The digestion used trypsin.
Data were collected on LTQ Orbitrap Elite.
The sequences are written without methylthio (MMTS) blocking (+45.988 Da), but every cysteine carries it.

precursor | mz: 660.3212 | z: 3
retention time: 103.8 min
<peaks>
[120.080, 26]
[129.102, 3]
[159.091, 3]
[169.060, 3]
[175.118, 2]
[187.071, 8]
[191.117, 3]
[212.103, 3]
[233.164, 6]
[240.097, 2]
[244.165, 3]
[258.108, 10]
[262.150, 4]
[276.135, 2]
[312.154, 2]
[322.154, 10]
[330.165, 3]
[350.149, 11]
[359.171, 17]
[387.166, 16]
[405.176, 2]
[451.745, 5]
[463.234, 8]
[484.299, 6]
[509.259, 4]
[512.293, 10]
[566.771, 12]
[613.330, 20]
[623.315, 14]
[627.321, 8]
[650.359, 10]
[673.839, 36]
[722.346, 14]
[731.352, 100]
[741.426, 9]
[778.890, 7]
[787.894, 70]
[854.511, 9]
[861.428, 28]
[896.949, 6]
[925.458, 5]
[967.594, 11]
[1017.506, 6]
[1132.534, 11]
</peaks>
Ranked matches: {"EGAFLDTLDDFKDHISR": "99%"}
Modifications: none
Matched intensity: 76%
Cleavages seen: 14 of 16
Observed mass: 1977.942 Da
Order not fixed by the main ion series: F11-K12, H14-I15
What each peak is: 731.352 is y12++, 787.894 is y13++, 673.839 is y11++, 861.428 is y14++, 120.080 is immonium F, 387.166 is b4-H2O, 722.346 is y12-H2O++, 623.315 is y10++, 566.771 is y9++, 1132.534 is y9, 512.293 is y4, 258.108 is b3, 627.321 is y5, 187.071 is b2, 778.890 is y13-H2O++, 896.949 is y15++, 1017.506 is y8, 925.458 is y16++, 451.745 is y7++, 509.259 is y8++, 262.150 is y2, 169.060 is b2-H2O, 330.165 is internal LDT, 405.176 is b4, 240.097 is b3-H2O, 312.154 is internal LDT-H2O, 276.135 is internal GAF, 175.118 is y1